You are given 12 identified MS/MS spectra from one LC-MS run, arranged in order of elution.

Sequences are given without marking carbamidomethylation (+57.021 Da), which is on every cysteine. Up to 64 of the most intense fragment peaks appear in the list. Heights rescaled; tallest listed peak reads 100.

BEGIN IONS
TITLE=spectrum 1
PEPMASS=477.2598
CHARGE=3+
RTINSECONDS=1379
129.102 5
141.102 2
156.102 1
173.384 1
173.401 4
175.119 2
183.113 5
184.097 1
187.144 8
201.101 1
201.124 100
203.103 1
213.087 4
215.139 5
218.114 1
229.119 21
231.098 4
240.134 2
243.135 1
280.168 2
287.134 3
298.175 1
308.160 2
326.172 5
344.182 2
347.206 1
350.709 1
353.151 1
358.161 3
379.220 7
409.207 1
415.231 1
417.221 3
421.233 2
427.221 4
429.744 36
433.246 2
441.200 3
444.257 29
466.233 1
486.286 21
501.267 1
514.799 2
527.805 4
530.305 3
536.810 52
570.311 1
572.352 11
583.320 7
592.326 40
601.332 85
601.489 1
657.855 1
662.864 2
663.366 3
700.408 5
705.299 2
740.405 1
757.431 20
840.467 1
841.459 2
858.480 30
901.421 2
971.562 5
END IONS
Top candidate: DLETITGQKPATR (high, 99%)
Annotation:
  201.12 a2+
  601.33 y11++
  536.81 y10++
  592.33 y11-H2O++
  429.74 y8++
  858.48 y8+
  444.26 y4+
  229.12 b2+
  486.29 y9++
  757.43 y7+
  572.35 y5+
  187.14 TI-CO internal
  379.22 y7++
  971.56 y9+
  215.14 TI internal
  326.17 LET-H2O internal
  700.41 y6+
  527.81 y10-H2O++
  231.10 ET internal
  213.09 ET-H2O internal
  358.16 b3+
  441.20 b4-H2O+
  287.13 TGQ internal
  175.12 y1+
  421.23 y8-NH3++
  841.46 y8-NH3+
  344.18 LET internal
  203.10 ET-CO internal
  740.41 y7-NH3+
  415.23 TGQK internal
  840.47 y8-H2O+
  243.14 LE internal
  350.71 y6++
  347.21 y3+
Likely interfering peptide: YGSHPYPVIANGR/3 at m/z 477.58, with y4+ 417.22, y5+ 530.31, b6+ 705.30, b8+ 901.42

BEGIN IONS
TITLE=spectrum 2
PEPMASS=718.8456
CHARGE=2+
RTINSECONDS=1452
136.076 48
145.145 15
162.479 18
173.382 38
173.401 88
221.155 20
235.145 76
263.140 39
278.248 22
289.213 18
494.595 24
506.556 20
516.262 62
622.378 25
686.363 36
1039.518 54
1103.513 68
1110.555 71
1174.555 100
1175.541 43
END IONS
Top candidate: YVAGGSSEGLPM(ox)PR (fairly high, 90%)
Annotation:
  1174.56 y12+
  235.15 a2+
  1110.56 y12-CH4SO+
  1103.51 y11+
  516.26 y4+
  1039.52 y11-CH4SO+
  136.08 immonium Y
  263.14 b2+
  686.36 y6+

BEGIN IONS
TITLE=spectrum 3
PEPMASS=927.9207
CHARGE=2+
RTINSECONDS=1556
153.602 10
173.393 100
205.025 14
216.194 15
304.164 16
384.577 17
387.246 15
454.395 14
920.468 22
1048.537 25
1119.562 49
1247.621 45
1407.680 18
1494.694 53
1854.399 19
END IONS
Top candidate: CTVSCGAAQSSITLDER (fairly high, 90%)
Annotation:
  1494.69 y14+
  1119.56 y10+
  1247.62 y12+
  1048.54 y9+
  920.47 y8+
  1407.68 y13+
  304.16 y2+

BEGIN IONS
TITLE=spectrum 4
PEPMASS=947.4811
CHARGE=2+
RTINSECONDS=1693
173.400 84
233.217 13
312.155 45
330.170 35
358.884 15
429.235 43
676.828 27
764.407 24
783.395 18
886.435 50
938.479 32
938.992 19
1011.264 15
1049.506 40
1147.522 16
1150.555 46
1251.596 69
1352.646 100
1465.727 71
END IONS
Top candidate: DTLVLTTTYHTETGSVR (fairly high, 90%)
Annotation:
  1352.65 y12+
  1465.73 y13+
  1251.60 y11+
  886.44 y8+
  1150.56 y10+
  312.16 b3-H2O+
  429.24 b4+
  1049.51 y9+
  330.17 b3+
  938.48 parent-H2O++
  676.83 y12++

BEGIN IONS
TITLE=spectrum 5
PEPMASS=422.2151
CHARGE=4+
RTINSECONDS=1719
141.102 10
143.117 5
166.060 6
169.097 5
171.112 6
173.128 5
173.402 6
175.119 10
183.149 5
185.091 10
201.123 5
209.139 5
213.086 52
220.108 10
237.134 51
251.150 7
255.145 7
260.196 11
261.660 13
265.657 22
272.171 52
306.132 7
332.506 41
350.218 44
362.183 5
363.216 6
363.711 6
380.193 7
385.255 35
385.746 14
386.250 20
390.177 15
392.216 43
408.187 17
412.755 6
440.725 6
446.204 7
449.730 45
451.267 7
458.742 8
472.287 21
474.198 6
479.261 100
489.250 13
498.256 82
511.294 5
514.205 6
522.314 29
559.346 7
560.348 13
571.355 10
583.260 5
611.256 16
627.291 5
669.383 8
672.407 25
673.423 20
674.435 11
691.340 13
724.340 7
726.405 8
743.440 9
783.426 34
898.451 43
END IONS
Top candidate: VHLEPDPDGGFHIPR (high, 99%)
Annotation:
  479.26 b4+
  498.26 y9++
  213.09 PD internal
  272.17 y2+
  237.13 b2+
  449.73 y8++
  350.22 b3+
  898.45 y8+
  392.22 y7++
  332.51 y9+++
  385.26 y3+
  783.43 y7+
  522.31 y4+
  611.26 PDGGFH internal
  691.34 b6+
  261.66 y4++
  489.25 y9-H2O++
  185.09 PD-CO internal
  175.12 y1+
  669.38 y5+
  726.41 y6+
  255.15 y2-NH3+
  451.27 a4+
  380.19 HLE internal
  251.15 HL internal
  440.73 y8-H2O++
  474.20 PDGGF internal
  209.14 a2+
  362.18 HLE-H2O internal

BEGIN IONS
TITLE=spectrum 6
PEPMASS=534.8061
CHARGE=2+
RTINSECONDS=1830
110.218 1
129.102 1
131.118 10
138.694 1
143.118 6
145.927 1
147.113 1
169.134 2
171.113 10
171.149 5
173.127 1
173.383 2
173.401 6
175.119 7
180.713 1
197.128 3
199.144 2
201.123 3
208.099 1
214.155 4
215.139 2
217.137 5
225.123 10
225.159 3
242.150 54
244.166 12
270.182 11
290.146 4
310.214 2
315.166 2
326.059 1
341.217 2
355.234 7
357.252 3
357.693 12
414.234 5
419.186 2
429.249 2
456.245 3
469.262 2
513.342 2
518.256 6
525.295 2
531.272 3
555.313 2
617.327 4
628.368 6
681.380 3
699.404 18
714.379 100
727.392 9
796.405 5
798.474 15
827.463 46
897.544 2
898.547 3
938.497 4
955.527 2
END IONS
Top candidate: LQLPVVEDR (high, 99%)
Annotation:
  714.38 y6+
  242.15 b2+
  827.46 y7+
  357.69 y6++
  225.12 b2-NH3+
  355.23 b3+
  175.12 y1+
  518.26 y4+
  171.15 VV-CO internal
  414.23 y7++
  214.16 a2+
  290.15 y2+
  617.33 y5+
  938.50 y8-NH3+
  197.13 PV internal
  419.19 y3+
  955.53 y8+
  199.14 VV internal
  169.13 PV-CO internal
  469.26 y8-H2O++
  310.21 LPV internal

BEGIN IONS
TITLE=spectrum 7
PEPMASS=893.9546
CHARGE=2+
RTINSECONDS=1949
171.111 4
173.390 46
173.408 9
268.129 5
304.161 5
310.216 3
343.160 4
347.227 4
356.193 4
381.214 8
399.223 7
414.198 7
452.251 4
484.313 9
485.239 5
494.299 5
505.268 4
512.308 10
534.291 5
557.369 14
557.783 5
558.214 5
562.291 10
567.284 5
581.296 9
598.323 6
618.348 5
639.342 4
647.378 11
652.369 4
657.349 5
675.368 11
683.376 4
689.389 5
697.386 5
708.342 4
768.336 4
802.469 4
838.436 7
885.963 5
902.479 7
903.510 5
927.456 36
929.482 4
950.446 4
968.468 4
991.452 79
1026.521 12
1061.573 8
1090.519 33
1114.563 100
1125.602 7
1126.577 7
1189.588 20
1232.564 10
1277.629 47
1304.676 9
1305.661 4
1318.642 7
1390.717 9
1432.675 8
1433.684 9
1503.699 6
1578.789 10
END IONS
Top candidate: IGLANEVVPSQLM(ox)DER (high, 99%)
Annotation:
  991.45 y8+
  927.46 y8-CH4SO+
  1090.52 y9+
  1189.59 y10+
  1026.52 y9-CH4SO+
  581.30 b6-NH3+
  1433.68 y12+ M+1
  1432.68 y12+
  1318.64 y11+
  414.20 ANEV internal
  598.32 b6+
  1503.70 y13+
  697.39 b7+
  304.16 y2+
  343.16 NEV internal
  356.19 GLAN internal
  452.25 b5-NH3+
  171.11 b2+

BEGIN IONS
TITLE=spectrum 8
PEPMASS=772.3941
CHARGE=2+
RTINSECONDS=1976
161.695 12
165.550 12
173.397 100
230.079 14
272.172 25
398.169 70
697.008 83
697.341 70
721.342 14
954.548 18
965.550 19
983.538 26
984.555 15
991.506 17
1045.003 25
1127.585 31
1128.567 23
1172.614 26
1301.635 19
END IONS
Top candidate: IEESMQQALELPR (fairly high, 90%)
Annotation:
  1172.61 y10+
  272.17 y2+
  1301.64 y11+
  954.55 y8+

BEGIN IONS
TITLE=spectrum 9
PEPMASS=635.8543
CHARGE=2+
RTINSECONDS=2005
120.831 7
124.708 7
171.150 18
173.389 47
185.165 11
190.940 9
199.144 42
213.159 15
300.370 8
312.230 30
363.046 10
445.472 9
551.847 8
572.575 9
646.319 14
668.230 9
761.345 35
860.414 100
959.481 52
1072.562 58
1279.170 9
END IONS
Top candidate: VVLVVDDLAGDR (fairly high, 90%)
Annotation:
  860.41 y8+
  1072.56 y10+
  959.48 y9+
  199.14 b2+
  761.35 y7+
  312.23 b3+
  171.15 a2+
  213.16 VL internal
  646.32 y6+
  185.17 VL-CO internal

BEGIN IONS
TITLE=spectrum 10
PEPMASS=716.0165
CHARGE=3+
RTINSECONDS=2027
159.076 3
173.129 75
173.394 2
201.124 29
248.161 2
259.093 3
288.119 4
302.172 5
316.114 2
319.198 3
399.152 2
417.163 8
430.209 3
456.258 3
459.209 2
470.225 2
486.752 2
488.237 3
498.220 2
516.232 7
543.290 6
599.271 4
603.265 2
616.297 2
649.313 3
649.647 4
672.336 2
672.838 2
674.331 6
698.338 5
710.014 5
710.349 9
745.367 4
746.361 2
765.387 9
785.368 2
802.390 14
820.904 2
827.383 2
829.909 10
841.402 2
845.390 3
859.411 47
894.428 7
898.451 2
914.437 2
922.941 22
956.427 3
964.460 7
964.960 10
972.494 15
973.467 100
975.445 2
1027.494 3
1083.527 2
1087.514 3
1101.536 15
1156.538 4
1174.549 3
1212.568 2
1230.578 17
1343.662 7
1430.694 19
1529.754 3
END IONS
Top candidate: TVTGEEVSLEELGGAMSHATK (high, 99%)
Annotation:
  973.47 y19++
  173.13 a2+
  859.41 y9+
  201.12 b2+
  922.94 y18++
  1430.69 y14+
  1230.58 y12+
  972.49 y10+
  1101.54 y11+
  802.39 y8+
  829.91 y16++
  964.96 y19-NH3++
  765.39 y15++
  710.35 parent-H2O+++ M+1
  417.16 TGEE internal
  964.46 y19-H2O++
  1343.66 y13+
  894.43 y17++
  674.33 y6+
  543.29 y5+
  698.34 b7-H2O+
  710.01 parent-H2O+++
  302.17 b3+
  649.65 y19+++ M+1
  1156.54 b11-H2O+
  599.27 b6-H2O+
  745.37 y7+
  288.12 TGE internal
  488.24 b5+
  649.31 y19+++
  259.09 EE internal
  319.20 y3+
  456.26 y4+
  1529.75 y15+
  430.21 y9++
  159.08 TG internal
  1027.49 b10-H2O+
  1174.55 b11+
  316.11 GEE internal
  486.75 y10++
  672.84 y13++ M+1
  672.34 y13++
  470.23 b5-H2O+
  898.45 b9-H2O+
  785.37 b8-H2O+
  1212.57 y12-H2O+
  248.16 y2+
  820.90 y16-H2O++
  841.40 y9-H2O+
  1083.53 y11-H2O+
  459.21 SLEE internal

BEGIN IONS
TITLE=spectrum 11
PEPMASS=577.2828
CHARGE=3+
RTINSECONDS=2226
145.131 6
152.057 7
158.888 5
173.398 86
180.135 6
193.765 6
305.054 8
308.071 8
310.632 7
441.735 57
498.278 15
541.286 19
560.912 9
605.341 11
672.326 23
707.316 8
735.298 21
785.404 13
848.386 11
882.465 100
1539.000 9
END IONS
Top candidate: CM(ox)AGWLLPLMGHATR (fairly high, 90%)
Annotation:
  882.47 y8+
  441.74 y8++
  672.33 y6+
  735.30 b6+
  541.29 y5+
  498.28 y9++
  785.40 y7+
  848.39 b7+
  308.07 b2+

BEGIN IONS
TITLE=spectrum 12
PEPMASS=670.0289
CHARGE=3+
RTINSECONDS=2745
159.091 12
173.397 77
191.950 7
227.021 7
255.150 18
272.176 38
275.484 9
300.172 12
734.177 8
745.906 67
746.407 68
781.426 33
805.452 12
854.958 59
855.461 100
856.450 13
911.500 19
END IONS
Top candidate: WLFAPFDAAAILYREPK (fairly high, 90%)
Annotation:
  855.46 y15++ M+1
  746.41 y13++ M+1
  745.91 y13++
  854.96 y15++
  272.18 a2+
  781.43 y14++
  911.50 y16++
  159.09 immonium W
  805.45 y6+
  300.17 b2+

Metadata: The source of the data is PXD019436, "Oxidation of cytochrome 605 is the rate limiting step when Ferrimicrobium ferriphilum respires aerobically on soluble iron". The sample comes from Ferrimicrobium acidiphilum DSM 19497. The sample: run type: fraction series; strain: DSM 19497; material: cells; fraction: basic reverse phase fraction 08. The sample was digested using trypsin. MS2 spectra: HCD, acquired on Orbitrap Fusion.